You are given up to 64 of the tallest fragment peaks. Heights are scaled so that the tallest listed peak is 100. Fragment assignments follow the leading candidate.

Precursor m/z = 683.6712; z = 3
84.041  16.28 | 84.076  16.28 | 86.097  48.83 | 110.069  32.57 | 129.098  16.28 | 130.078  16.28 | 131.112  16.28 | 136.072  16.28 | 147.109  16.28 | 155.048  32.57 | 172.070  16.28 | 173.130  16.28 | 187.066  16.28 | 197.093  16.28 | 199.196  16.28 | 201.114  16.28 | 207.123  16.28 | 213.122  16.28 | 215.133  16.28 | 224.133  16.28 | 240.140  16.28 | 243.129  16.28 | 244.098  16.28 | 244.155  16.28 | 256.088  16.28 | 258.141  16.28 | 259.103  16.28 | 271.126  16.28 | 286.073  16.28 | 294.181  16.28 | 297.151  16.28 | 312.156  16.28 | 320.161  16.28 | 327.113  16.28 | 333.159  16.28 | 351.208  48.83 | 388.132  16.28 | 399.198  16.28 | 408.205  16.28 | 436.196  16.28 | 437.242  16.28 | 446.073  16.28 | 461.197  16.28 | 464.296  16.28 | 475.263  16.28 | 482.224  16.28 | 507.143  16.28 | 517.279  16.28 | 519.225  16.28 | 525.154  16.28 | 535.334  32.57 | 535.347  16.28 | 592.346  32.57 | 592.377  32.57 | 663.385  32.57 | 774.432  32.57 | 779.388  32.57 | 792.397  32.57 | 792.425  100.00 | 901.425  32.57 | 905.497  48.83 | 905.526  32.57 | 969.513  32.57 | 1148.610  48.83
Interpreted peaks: 294.181 is y2; 351.208 is y3; 535.334 is y5; 592.346 is y6; 663.385 is y7; 792.425 is y8; 905.497 is y9; 517.279 is y10^2; 1148.610 is y11; 172.070 is b2; 224.133 is y4-NH3^2; 86.097 is Imm-L/I
Call: GNASNDASLADQIEAGAIGFK
Estimated probability: 99%
Mods: none; Formula: C86H137N25O33; Calculated mass: 2047.9811 Da; Matched intensity: 32%; Bonds covered: 10 of 20; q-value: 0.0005; Protein match: Urease subunit beta (ureB, P69996); Taxon: Helicobacter pylori; Neutral mass: 2047.992 Da

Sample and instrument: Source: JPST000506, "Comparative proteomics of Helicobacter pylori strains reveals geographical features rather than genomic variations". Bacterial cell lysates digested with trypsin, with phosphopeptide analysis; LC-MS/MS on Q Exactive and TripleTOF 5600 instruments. Experimental condition: organism: Helicobacter pylori. The protein sample was treated with trypsin for digestion.